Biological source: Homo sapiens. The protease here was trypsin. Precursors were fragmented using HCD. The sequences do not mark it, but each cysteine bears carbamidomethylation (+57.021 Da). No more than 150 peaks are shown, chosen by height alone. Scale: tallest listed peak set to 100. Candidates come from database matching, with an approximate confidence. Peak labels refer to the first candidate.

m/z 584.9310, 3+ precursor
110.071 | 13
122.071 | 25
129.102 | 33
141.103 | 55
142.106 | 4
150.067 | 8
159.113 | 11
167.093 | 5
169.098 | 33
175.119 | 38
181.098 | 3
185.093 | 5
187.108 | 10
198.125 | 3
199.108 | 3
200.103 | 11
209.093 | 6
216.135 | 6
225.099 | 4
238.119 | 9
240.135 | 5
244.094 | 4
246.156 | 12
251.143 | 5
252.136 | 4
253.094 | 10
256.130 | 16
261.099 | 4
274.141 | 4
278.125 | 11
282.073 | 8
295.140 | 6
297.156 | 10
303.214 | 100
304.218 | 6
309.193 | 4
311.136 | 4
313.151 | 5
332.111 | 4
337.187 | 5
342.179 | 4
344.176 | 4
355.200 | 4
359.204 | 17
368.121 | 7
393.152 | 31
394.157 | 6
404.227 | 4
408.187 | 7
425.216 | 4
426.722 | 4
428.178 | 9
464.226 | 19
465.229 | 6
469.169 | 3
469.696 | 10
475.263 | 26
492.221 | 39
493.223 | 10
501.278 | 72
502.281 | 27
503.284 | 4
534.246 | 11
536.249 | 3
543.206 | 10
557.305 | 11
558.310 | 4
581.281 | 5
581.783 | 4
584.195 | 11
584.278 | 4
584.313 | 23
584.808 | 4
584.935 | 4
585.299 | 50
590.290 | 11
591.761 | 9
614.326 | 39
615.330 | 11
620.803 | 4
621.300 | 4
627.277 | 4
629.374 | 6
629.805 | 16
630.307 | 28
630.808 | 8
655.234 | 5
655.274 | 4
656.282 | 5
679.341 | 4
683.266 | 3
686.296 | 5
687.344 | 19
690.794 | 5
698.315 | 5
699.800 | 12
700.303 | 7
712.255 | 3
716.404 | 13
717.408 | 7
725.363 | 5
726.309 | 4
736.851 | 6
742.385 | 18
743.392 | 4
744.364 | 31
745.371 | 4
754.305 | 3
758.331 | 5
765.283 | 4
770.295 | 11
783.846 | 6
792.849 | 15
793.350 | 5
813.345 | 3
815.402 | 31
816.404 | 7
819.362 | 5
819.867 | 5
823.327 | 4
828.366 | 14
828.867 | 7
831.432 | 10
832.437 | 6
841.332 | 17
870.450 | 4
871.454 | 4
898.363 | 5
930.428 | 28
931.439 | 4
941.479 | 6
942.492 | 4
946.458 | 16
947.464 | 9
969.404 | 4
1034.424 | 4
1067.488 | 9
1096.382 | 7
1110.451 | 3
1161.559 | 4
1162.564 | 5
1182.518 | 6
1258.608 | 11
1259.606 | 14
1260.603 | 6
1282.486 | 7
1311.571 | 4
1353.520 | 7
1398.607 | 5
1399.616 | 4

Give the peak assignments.
110.071	immonium H
141.103	a2
142.106	a2 M+1
159.113	int SV-CO
169.098	b2
175.119	y1
187.108	int SV
225.099	int N[Deamidated]H-CO
238.119	b3-H2O
244.094	int DAG
253.094	int N[Deamidated]H
256.130	b3
274.141	int SVS
303.214	y2
304.218	y2 M+1
332.111	int SEN[Deamidated]
337.187	b4-H2O
344.176	y6++
355.200	b4
368.121	int N[Deamidated]HD
469.169	int SEN[Deamidated]H
469.696	b9++
475.263	y4
534.246	y10++
584.935	p+++
590.290	y5
591.761	y11++
656.282	y12++
686.296	b7
687.344	y6
690.794	y13-H2O++
699.800	y13++
700.303	y13++ M+1
744.364	y7
745.371	y7 M+1
783.846	y15-H2O++
792.849	y15++
793.350	y15++ M+1
815.402	y8
816.404	y8 M+1
819.362	y16-H2O++
819.867	y16-H2O++ M+1
828.366	y16++
828.867	y16++ M+1
930.428	y9
931.439	y9 M+1
1067.488	y10
1182.518	y11

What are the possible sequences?
PASVSEN[Deamidated]HDAGPDGDKR
Confidence: near certain, 99%
Lower-ranked matches: -
Probably co-isolated: EPAQQGPTPSR (2+, m/z 584.29): y3 359.204, y5 557.305, y6 614.326, y7 742.385, y8 870.450, y9 941.479